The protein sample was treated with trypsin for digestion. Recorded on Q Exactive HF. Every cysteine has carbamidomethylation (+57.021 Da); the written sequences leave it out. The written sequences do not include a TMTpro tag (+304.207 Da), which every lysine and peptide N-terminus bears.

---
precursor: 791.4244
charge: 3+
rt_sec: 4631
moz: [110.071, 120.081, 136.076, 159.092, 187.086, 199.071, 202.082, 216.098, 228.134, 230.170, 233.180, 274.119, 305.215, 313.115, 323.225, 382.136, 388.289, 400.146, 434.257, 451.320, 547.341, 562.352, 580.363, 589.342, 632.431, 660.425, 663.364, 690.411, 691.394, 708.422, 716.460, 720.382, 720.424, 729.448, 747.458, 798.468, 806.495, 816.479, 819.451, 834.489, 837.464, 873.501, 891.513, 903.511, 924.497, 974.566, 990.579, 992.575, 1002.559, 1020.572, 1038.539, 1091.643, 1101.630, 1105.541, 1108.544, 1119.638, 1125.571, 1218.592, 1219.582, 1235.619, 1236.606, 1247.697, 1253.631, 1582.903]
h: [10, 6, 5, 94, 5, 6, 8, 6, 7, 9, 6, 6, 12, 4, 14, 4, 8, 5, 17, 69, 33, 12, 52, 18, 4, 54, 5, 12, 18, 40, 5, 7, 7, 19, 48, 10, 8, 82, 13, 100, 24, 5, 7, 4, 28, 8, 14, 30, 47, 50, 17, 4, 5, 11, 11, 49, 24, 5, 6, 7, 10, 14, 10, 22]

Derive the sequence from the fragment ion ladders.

The precursor at m/z 791.4244, charge 3+, has a neutral mass of 2371.251 Da.

y ions, from the C-terminus, starting at water plus a proton (19.018):
y1 451.320: +432.302 = K(+304.21)
y2 580.363: +129.043 = E
y3 708.422: +128.059 = Q
y4 837.464: +129.042 = E
y5 924.497: +87.033 = S
y6 1038.539: +114.042 = N
y7 1125.571: +87.032 = S
y8 1253.631: +128.060 = Q
End of the y ladder to MH+: 1118.63 = an unread stretch

b-ion series, N-terminus onward, starting at 1.007 (a proton):
b1 434.257: +433.250 = E with the terminal +304.21
b2 547.341: +113.084 = L/I
b3 660.425: +113.084 = L/I
b4 747.458: +87.033 = S
b5 834.489: +87.031 = S
b6 1020.572: +186.083 = W
b7 1119.638: +99.066 = V
b8 1247.697: +128.059 = Q

Calculated mass 2371.252 Da; matched peptide ELLSSWVQSNSEQEK. The steps do not tell L from I, so the letters chosen there are not shown by the ladders.

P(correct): 99%
Matched peaks:
ion	m/z
imm(W)	159.092
SN internal	202.082
QS internal	216.098
VQ internal	228.134
SW internal	274.119
intact tag	305.215
b1	434.257
y1	451.320
b2	547.341
y2-H2O	562.352
y2	580.363
a3	632.431
b3	660.425
y3-H2O	690.411
y3-NH3	691.394
y3	708.422
b4-H2O	729.448
b4	747.458
a5	806.495
b5-H2O	816.479
y4-H2O	819.451
b5	834.489
y4	837.464
y5	924.497
a6	992.575
b6-H2O	1002.559
b6	1020.572
y6	1038.539
a7	1091.643
b7-H2O	1101.630
y7-NH3	1108.544
b7	1119.638
y7	1125.571
y8-H2O	1235.619
y8-NH3	1236.606
b8	1247.697
y8	1253.631